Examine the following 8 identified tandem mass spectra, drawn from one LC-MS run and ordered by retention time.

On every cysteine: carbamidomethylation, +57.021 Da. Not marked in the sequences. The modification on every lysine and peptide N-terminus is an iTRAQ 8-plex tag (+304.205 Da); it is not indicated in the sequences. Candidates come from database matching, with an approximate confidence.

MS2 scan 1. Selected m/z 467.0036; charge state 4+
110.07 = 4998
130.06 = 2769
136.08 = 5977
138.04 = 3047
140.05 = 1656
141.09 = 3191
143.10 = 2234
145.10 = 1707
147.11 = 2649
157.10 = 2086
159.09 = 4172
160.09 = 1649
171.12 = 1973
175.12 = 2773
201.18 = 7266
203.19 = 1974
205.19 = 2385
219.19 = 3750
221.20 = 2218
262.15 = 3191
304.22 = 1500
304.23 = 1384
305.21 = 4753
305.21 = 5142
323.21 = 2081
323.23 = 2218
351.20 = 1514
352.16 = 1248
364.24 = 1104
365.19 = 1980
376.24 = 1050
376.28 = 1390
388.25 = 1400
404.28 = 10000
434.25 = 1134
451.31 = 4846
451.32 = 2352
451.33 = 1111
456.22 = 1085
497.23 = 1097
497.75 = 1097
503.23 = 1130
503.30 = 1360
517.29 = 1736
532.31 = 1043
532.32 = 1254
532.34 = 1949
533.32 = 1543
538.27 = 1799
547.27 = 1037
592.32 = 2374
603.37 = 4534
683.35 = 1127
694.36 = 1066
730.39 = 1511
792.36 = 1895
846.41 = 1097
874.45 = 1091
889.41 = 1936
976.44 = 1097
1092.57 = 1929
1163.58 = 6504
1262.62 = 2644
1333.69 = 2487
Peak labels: 175.12 is y1 | 262.15 is y2 | 538.27 is y4 | 694.36 is y5 | 1163.58 is y10 | 1333.69 is y12 | 404.28 is b1 | 532.34 is b2 | 603.37 is b3 | 792.36 is y6-NH3 | 889.41 is y7-NH3 | 976.44 is y8-NH3 | 376.28 is a1 | 456.22 is SPDR internal | 305.21 is intact tag
Candidate peptides:
  VQAVAVSPDRFESR (0.99)
Explained intensity: 30%; Bonds covered: 8 of 13; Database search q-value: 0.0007

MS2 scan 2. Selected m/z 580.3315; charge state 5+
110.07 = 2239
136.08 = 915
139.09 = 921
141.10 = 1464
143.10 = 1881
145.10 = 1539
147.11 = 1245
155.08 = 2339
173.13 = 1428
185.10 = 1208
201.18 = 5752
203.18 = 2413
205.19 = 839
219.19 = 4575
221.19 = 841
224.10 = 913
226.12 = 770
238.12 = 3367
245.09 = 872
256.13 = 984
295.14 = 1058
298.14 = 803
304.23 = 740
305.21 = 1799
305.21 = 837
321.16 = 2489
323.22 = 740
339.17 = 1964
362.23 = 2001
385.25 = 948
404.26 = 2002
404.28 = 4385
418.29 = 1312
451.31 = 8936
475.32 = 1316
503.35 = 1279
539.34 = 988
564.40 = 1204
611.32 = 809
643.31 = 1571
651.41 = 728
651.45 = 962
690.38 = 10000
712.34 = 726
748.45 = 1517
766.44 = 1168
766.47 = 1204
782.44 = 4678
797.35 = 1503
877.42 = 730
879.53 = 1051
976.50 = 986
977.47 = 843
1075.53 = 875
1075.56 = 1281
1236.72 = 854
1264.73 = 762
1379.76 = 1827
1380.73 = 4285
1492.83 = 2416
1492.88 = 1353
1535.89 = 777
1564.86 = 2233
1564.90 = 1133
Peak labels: 451.31 is y1 | 564.40 is y2 | 766.47 is y4 | 879.53 is y5 | 404.28 is b1 | 503.35 is b2 | 1264.73 is b8 | 1379.76 is b9 | 690.38 is b9 2+ | 1492.83 is b10 | 782.44 is b11 2+ | 748.45 is y4-H2O | 226.12 is APG internal | 238.12 is PGT-H2O internal | 256.13 is PGT internal | 110.07 is imm(H) | 305.21 is intact tag
Candidate peptides:
  VVHEREPLDIAPGTTVIDSLK (0.99)
Explained intensity: 40%; Bonds covered: 10 of 20; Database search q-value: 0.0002

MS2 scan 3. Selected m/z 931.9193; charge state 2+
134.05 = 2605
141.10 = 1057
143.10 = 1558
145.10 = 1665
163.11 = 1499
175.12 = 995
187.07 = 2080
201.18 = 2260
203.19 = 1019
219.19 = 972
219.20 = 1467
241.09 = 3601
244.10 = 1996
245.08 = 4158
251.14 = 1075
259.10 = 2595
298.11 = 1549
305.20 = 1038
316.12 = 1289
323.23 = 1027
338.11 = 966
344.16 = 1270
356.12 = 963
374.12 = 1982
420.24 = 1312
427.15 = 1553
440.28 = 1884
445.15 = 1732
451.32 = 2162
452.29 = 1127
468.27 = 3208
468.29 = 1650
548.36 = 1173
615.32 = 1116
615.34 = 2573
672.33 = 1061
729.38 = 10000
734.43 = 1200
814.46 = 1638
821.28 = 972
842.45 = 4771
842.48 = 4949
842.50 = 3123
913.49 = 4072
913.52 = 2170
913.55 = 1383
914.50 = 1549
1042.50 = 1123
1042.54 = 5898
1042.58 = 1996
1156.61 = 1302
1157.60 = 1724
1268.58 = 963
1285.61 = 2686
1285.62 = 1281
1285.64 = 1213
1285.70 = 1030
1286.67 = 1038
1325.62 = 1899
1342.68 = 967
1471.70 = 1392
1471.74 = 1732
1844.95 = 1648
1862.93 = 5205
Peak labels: 134.05 is y1 | 821.28 is y7 | 468.27 is b1 | 615.34 is b2 | 729.38 is b3 | 842.48 is b4 | 913.52 is b5 | 1042.54 is b6 | 1156.61 is b7 | 1285.64 is b8 | 1342.68 is b9 | 1471.70 is b10 | 245.08 is y2-H2O | 374.12 is y3-H2O | 1325.62 is b9-NH3 | 440.28 is a1
Candidate peptides:
  YFNIAENEGEEED (0.99)
Explained intensity: 36%; Bonds covered: 11 of 12; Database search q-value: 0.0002

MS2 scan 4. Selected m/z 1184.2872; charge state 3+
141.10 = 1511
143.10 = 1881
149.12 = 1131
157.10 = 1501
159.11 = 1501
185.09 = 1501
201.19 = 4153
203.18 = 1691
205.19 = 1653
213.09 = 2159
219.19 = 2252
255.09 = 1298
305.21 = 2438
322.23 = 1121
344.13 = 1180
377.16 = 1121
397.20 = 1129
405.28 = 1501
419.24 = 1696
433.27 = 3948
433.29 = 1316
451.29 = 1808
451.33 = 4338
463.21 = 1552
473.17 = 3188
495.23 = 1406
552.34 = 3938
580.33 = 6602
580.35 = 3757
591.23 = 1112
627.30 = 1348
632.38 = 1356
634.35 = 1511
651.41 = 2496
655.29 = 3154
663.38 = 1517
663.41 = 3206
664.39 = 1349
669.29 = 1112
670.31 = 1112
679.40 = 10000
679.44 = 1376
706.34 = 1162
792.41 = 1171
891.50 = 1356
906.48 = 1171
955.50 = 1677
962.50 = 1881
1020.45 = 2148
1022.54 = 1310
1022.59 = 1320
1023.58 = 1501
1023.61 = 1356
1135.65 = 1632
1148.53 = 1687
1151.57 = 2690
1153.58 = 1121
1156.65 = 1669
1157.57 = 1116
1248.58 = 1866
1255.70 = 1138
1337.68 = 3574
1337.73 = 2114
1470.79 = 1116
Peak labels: 451.33 is y1 | 663.41 is y3 | 1156.65 is y7 | 1255.70 is y8 | 955.50 is y14 2+ | 433.27 is b1 | 580.35 is b2 | 679.40 is b3 | 891.50 is b5 | 1022.54 is b6 | 1151.57 is b7 | 405.28 is a1 | 552.34 is a2 | 651.41 is a3 | 344.13 is PDM internal | 473.17 is PDME internal | 655.29 is PEGSHF internal
Candidate peptides:
  QFVPDMEITYIPEGSHFVHEQVPDK (0.90)
Explained intensity: 39%; Bonds covered: 11 of 24; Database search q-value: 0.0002

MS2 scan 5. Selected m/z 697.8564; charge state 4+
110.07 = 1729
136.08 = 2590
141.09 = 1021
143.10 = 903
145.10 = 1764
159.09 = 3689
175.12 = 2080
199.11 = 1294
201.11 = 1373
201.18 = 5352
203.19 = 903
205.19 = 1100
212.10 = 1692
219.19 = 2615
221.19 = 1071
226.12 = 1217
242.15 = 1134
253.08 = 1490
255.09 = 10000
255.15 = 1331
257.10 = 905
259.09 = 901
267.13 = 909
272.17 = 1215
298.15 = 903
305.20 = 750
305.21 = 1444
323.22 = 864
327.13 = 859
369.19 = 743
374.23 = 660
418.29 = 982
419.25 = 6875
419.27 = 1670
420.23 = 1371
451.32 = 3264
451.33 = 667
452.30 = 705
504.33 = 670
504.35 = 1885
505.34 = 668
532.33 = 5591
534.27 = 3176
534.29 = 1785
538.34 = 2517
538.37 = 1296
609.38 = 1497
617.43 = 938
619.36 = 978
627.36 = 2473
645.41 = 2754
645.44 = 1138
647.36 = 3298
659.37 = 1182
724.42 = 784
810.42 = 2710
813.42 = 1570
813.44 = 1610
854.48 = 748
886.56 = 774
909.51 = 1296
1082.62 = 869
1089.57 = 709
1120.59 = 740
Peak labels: 175.12 is y1 | 272.17 is y2 | 627.36 is y5 | 813.44 is y6 | 534.29 is b2 | 647.36 is b3 | 810.42 is b4 | 909.51 is b5 | 1120.59 is b7 | 255.15 is y2-NH3 | 369.19 is y3-NH3 | 619.36 is a3 | 136.08 is imm(Y) | 159.09 is imm(W) | 305.21 is intact tag
Candidate peptides:
  DNLYVPNPQAETSEIWIQNPR (0.90)
Explained intensity: 25%; Bonds covered: 9 of 20; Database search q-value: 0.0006

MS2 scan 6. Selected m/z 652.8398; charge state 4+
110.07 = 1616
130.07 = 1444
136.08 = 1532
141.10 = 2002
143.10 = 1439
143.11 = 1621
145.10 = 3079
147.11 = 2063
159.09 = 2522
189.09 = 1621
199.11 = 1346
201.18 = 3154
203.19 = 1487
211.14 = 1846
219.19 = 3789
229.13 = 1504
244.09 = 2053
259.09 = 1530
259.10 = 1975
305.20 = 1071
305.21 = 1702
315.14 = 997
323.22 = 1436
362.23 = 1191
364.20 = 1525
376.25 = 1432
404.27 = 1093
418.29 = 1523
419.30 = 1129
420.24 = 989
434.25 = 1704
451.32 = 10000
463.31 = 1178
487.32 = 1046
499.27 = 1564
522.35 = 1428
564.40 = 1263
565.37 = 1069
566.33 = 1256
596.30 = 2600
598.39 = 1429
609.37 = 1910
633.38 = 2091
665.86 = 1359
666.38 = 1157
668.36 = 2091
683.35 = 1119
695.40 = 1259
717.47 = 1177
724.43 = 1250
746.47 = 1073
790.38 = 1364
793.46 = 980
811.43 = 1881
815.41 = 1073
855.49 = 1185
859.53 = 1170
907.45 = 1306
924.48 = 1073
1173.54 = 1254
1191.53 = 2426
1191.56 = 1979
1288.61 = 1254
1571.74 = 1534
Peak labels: 451.32 is y1 | 522.35 is y2 | 811.43 is y5 | 362.23 is b1 | 364.20 is b4 2+ | 1191.56 is b8 | 1288.61 is b9 | 1571.74 is b11 | 1173.54 is b8-H2O | 110.07 is imm(H) | 159.09 is imm(W) | 305.21 is intact tag
Candidate peptides:
  GHIDFDSDPWPLISDSAK (0.90)
Explained intensity: 26%; Bonds covered: 8 of 17; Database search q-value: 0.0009

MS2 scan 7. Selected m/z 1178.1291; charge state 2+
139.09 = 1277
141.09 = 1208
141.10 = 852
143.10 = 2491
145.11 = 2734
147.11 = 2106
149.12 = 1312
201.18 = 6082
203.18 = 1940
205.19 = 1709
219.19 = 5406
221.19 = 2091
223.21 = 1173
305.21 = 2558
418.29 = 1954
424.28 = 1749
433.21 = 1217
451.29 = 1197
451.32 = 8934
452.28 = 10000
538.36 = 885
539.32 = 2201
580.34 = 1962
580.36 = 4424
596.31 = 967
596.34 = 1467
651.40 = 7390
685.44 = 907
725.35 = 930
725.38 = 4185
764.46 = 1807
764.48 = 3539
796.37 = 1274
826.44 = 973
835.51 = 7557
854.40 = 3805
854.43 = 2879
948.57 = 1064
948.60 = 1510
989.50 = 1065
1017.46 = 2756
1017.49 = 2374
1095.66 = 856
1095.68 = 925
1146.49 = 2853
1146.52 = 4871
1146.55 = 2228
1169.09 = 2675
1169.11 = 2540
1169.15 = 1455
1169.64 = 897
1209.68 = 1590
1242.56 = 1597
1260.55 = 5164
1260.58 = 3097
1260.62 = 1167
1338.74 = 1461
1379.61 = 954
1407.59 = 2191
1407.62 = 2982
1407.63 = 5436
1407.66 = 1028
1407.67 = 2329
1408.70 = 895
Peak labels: 451.32 is y1 | 580.36 is y2 | 651.40 is y3 | 764.48 is y4 | 835.51 is y5 | 948.60 is y6 | 1095.68 is y7 | 1338.74 is y9 | 452.28 is b1 | 539.32 is b2 | 596.34 is b3 | 725.38 is b4 | 854.43 is b5 | 1017.49 is b6 | 1146.52 is b7 | 1260.58 is b8 | 1407.63 is b9 | 1242.56 is b8-H2O | 424.28 is a1 | 1169.11 is precursor-H2O 2+ | 305.21 is intact tag
Candidate peptides:
  FSGEEYENFIALAEK (0.99)
Explained intensity: 49%; Bonds covered: 14 of 14; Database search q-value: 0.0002

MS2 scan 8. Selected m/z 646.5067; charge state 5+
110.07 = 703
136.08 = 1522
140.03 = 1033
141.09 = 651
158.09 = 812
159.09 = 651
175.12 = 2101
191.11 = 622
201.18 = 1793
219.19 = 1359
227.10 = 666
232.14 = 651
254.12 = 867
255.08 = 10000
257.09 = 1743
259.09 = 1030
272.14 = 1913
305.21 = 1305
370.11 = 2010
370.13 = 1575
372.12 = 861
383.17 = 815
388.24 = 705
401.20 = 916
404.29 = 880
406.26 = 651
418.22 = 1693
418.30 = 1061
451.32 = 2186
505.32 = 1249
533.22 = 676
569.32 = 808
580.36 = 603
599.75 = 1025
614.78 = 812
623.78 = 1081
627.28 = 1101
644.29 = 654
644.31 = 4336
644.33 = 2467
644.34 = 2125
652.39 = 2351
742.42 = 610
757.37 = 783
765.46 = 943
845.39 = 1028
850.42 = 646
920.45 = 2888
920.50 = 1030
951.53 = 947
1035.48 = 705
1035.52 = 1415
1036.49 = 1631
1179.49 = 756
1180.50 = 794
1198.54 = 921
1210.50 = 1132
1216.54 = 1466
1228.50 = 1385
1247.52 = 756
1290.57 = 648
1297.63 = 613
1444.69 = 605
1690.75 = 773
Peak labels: 451.32 is y1 | 1444.69 is y8 | 845.39 is y11 2+ | 406.26 is b1 | 505.32 is b2 | 652.39 is b3 | 951.53 is b6 | 1297.63 is b9 | 110.07 is imm(H) | 136.08 is imm(Y)
Candidate peptides:
  TVFLGEACDELGGMFCEHEYQK (0.90)
Explained intensity: 14%; Bonds covered: 8 of 21; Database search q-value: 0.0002

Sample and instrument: Sample source (organism): Arachis hypogaea. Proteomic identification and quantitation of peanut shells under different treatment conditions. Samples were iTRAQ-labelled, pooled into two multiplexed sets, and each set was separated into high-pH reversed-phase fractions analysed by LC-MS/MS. Recorded for this sample: run type: fraction series; material: shell; extract: high-pH reversed-phase peptide fraction; itraq channels: mixed treatment conditions. Digested with trypsin. Data were collected on TripleTOF 5600.